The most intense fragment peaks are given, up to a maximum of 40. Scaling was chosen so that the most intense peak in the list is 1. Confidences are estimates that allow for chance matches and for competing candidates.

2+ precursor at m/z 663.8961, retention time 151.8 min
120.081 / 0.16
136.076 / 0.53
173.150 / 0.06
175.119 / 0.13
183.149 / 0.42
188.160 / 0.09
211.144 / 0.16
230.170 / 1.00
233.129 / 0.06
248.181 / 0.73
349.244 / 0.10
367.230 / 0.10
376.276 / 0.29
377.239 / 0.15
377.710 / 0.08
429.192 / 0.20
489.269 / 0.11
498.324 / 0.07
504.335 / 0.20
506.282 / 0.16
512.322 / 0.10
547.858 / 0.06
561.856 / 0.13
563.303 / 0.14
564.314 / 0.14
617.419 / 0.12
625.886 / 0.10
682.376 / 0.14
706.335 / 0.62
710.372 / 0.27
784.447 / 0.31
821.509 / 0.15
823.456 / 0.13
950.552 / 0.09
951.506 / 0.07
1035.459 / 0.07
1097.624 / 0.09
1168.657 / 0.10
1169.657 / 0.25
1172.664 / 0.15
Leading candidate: [+229.1629]-FEGFIQK[+229.1629] (near certain, 99%)
Modified residues: a TMT 6/10/11-plex tag on the N-terminus and a TMT 6/10/11-plex tag on K7
Molecular formula: C58[13C]8H101N11[15N]2O15
Theoretical neutral mass: 1325.7749 Da
Precursor mass error: +2.1 ppm
Matched intensity: 39%
Cleavages seen: 6 of 6
Measured neutral mass: 1325.778 Da
Peak annotations:
376.276  y1+
504.335  y2+
617.419  y3+
821.509  y5+
950.552  y6+
377.239  b1+
506.282  b2+
563.303  b3+
710.372  b4+
823.456  b5+
951.506  b6+
349.244  a1+
682.376  a4+
120.081  Imm-F
230.170  cleaved tag

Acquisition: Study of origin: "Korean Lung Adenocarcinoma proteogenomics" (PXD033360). The material is from Homo sapiens. Experimental condition: material: lung tissue; clinical group: never-smoker lung adenocarcinoma without EGFR or ALK alteration; extract: tryptic peptides, high-pH reversed-phase fraction, global proteome; fraction: 19. The protease here was trypsin. Instrument and fragmentation method: Q Exactive, HCD.